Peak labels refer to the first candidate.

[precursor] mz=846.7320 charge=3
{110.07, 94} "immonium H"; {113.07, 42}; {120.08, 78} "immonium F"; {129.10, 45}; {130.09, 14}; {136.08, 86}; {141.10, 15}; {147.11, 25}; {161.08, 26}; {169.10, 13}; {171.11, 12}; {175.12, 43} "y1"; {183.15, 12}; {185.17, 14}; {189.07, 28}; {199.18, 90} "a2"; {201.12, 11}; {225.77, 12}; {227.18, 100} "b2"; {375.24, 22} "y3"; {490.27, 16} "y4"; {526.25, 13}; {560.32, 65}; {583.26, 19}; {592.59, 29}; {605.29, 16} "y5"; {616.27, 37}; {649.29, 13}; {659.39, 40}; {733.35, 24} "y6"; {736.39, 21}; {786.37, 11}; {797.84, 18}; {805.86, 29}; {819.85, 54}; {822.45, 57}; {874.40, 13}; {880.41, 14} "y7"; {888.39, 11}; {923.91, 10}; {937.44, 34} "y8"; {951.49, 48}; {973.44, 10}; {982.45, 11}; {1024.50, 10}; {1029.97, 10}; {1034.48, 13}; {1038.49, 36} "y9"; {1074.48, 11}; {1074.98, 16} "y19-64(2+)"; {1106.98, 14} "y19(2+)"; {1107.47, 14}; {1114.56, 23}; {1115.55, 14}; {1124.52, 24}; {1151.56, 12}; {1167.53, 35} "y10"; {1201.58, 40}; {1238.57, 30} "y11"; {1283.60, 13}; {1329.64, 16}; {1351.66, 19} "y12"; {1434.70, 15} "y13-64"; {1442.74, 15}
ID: ILVFDEADHM[Oxidation]LAETGFQDDSIR
Conf.: 99%
Calculated monoisotopic mass: 2537.1744 Da
Matched intensity: 39%
Bonds covered: 13 of 21
Order not shown by the fragments: F4-M10, S20-I21

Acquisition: The sample was digested using trypsin. Fragmentation: HCD.